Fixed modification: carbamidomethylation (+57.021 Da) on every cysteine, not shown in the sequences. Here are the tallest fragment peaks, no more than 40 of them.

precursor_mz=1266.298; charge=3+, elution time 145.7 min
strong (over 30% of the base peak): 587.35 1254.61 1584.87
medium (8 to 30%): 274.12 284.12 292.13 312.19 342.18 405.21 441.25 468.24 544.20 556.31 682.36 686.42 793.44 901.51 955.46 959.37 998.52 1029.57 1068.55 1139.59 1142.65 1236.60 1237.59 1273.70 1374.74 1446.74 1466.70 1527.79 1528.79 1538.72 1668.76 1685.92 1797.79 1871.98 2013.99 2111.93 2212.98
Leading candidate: QTRPAQSWLADPDAMEQGETPLTMLQSQVPMIVK - 99%
Mods: none
Chemical formula: C164H266N44O53S3
Bonds covered: 17 of 33
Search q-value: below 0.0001
Protein's organism: Sparus aurata
Neutral mass: 3795.872 Da
Order taken from the database: Q1-Q6, S7-W8, P12-D13, A14-M15, E16-Q17, G18-E19, P21-L22, S27-Q28, P30-K34
Assigned peaks:
mz,ion
274.12,internal SW
284.12,internal ADP
312.19,internal TPL
342.18,internal PMI
441.25,internal VPMI
544.20,internal PDAME
556.31,internal PLTML
587.35,y5
682.36,b6
686.42,y6
901.51,y8
955.46,b8
1029.57,y9
1068.55,b9
1139.59,b10
1142.65,y10
1236.60,b11-H2O
1237.59,b11-NH3
1254.61,b11
1273.70,y11
1374.74,y12
1466.70,b13
1584.87,y14
1668.76,b15
1685.92,y15
1871.98,y17
2111.93,b19
2212.98,b20

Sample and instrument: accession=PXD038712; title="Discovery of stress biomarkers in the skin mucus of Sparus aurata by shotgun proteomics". Organism: Sparus aurata. Conditions of this sample: material: skin mucus; treatment: repeated net-handling. Proteins were digested with trypsin. Instrument used: Q Exactive.